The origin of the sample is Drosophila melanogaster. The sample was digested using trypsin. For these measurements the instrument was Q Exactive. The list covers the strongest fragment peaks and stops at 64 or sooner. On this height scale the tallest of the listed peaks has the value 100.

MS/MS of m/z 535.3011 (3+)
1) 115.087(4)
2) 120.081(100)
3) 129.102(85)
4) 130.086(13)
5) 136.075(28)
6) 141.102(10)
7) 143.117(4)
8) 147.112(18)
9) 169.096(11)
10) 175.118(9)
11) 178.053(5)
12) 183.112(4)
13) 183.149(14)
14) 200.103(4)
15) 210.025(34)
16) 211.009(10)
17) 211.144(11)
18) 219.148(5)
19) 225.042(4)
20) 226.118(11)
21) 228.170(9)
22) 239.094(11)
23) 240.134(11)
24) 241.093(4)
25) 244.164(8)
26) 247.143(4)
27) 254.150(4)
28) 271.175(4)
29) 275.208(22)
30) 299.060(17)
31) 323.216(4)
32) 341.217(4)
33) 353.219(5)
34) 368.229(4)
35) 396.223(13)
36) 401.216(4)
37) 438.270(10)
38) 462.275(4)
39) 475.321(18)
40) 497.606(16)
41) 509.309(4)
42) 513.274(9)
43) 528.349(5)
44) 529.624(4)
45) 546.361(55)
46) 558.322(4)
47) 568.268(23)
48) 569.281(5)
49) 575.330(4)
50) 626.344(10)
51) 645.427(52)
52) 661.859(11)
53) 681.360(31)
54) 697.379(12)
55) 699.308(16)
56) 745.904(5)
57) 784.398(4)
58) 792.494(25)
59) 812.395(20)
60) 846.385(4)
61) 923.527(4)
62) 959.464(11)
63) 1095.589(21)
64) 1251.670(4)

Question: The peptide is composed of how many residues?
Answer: 16 residues.

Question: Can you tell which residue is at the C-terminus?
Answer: K, that is, lysine.

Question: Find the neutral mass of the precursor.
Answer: Taking the proton mass 1.00728 off the m/z and then multiplying by 3 gives 1602.881 Da.

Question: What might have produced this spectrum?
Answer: LPAAGVGDMFVATVKK
Chance of being right: 0.99

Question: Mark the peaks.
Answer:
mz,ion
120.081,imm(F)
129.102,y(1)-H2O
130.086,y(1)-NH3
141.102,int PA-CO
147.112,y(1)
169.096,int PA
183.149,a(2)
200.103,int AAG
211.144,b(2)
219.148,int FV-CO
228.170,int VK
240.134,int PAA
247.143,int FV
275.208,y(2)
323.216,y(6)++
353.219,b(4)
396.223,int PAAGV
462.275,y(8)++
475.321,y(4)
497.606,y(15)+++
509.309,b(6)
528.349,y(5)-H2O
529.624,precursor-NH3+++
546.361,y(5)
626.344,y(12)++
645.427,y(6)
661.859,y(13)++
681.360,b(8)
697.379,y(14)++
745.904,y(15)++
784.398,a(9)
792.494,y(7)
812.395,b(9)
923.527,y(8)
959.464,b(10)
1095.589,y(10)
1251.670,y(12)